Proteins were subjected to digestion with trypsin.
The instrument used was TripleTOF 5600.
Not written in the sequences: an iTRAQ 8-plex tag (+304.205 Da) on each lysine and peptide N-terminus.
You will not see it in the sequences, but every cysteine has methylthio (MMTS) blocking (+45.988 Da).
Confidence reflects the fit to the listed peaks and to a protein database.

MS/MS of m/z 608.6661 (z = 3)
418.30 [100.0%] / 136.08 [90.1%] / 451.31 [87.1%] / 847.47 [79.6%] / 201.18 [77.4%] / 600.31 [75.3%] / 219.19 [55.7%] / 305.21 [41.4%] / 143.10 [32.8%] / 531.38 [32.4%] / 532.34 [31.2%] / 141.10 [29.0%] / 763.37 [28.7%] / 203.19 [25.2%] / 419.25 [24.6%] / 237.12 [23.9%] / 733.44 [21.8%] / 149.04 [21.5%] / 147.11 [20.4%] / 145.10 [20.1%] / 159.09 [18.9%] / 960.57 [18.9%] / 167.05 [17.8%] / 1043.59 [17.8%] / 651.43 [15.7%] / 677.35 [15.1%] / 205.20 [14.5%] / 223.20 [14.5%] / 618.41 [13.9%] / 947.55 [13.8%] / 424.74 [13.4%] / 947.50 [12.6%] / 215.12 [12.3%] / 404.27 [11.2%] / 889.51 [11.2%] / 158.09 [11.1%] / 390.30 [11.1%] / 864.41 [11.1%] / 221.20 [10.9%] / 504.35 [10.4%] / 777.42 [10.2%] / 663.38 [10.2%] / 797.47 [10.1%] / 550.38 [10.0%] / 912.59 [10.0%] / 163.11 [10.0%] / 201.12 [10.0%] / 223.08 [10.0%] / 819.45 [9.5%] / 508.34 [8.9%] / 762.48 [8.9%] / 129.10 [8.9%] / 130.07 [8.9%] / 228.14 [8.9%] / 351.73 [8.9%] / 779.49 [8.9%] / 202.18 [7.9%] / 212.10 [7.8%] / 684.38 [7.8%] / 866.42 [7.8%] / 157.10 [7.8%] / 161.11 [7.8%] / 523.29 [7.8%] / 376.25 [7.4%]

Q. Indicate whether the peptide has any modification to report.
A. None.

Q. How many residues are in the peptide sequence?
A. 10 residues long.

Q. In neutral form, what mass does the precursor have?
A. M = (m/z − 1.00728) × 3 = 1822.976 Da.

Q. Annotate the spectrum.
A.
- Y immonium, 136.08
- int IS, 201.12
- int NL, 228.14
- a1, 390.30
- b1, 418.30
- y1, 451.31
- b2, 531.38
- y2, 600.31
- b3, 618.41
- b4, 733.44
- y3, 763.37
- b5, 847.47
- y4, 864.41
- b6, 960.57
- b7-H2O, 1043.59

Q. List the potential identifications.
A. IISDNLTYCK
Probability correct: 99%
Close rivals: n/a

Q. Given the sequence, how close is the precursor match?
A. A theoretical m/z of 608.6667 puts the error at -1.0 ppm.